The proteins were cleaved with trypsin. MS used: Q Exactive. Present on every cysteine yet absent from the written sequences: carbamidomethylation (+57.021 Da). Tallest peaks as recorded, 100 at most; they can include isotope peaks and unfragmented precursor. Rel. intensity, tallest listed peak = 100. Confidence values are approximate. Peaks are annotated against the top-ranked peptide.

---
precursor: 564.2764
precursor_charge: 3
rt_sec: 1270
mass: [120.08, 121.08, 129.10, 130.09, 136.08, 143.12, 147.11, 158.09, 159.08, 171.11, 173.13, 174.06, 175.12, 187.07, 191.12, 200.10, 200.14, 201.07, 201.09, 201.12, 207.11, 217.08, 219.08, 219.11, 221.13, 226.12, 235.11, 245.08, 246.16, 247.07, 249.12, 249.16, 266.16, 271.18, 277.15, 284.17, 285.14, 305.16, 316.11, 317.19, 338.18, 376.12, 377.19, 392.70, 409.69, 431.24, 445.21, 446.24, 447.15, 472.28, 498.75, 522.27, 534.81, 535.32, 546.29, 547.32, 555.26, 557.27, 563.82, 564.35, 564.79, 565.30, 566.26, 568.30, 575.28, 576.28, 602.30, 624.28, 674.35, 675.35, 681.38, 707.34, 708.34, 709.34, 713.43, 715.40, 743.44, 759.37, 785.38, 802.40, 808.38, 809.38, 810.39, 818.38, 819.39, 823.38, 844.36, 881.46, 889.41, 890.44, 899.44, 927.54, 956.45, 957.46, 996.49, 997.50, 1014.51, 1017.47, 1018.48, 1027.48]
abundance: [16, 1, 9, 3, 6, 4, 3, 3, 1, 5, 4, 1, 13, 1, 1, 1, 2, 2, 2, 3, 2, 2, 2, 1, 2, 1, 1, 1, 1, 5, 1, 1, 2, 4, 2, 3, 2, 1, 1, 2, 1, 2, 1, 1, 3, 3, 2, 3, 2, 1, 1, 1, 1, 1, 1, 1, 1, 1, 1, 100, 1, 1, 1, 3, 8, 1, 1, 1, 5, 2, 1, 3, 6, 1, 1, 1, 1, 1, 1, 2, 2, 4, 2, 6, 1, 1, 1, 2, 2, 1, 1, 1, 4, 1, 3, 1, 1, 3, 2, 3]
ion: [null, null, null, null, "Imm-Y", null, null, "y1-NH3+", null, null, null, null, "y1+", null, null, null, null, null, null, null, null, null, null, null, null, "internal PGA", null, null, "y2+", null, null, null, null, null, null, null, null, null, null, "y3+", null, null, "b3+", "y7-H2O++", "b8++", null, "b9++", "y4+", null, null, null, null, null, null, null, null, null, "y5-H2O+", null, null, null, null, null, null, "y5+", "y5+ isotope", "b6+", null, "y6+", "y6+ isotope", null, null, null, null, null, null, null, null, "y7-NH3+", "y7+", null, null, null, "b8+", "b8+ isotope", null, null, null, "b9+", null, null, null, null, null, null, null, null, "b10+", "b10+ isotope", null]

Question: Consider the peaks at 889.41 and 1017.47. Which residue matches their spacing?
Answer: They sit 128.06 apart, and that matches glutamine (Q) (residue mass 128.06).

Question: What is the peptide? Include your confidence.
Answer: YGRPGATDAQVEEAAR
Confidence in the match: 0.99

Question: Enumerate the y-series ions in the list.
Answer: y1, y2, y3, y4, y5, y6 and y7.

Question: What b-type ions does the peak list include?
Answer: b3, b6, b8, b9 and b10.